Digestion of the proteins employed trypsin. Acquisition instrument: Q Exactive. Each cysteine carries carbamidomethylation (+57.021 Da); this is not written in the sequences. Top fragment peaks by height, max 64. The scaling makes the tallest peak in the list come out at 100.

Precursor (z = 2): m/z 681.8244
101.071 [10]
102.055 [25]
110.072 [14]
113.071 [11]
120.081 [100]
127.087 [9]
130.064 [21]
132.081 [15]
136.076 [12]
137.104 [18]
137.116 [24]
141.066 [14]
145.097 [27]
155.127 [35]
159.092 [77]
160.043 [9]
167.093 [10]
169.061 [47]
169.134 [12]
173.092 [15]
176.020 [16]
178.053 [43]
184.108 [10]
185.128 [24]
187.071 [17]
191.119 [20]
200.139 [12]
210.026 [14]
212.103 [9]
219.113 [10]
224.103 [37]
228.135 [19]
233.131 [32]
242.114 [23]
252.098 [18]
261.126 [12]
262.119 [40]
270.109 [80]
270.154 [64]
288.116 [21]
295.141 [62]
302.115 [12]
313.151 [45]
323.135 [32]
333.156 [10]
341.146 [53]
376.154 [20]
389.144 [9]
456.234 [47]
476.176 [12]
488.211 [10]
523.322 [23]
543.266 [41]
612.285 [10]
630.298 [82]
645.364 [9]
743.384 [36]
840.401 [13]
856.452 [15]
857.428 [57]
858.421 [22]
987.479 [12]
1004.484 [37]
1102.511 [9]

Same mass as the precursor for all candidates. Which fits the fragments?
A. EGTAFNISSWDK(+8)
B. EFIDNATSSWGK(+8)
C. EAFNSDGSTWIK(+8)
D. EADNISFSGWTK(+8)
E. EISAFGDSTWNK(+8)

It is A, EGTAFNISSWDK(+8). Matches (b and y ions) = 10 for A, 2 for B, 1 for C, 1 for D and 1 for E.

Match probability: 0.99
Interpreted peaks: {"102.055": "a1", "120.081": "Imm-F", "137.116": "y1-H2O", "145.097": "TA-CO internal", "155.127": "y1", "159.092": "Imm-W", "169.061": "b2-H2O", "173.092": "TA internal", "187.071": "b2", "191.119": "AF-CO internal", "200.139": "NI-CO internal", "219.113": "AF internal", "228.135": "NI internal", "262.119": "FN internal", "270.109": "b3-H2O", "270.154": "y2", "288.116": "b3", "302.115": "WD internal", "333.156": "AFN internal", "341.146": "b4-H2O", "389.144": "SWD internal", "456.234": "y3", "476.176": "SSWD internal", "488.211": "b5-H2O", "543.266": "y4", "612.285": "y5-H2O", "630.298": "y5", "743.384": "y6", "840.401": "y7-NH3", "857.428": "y7", "1004.484": "y8"}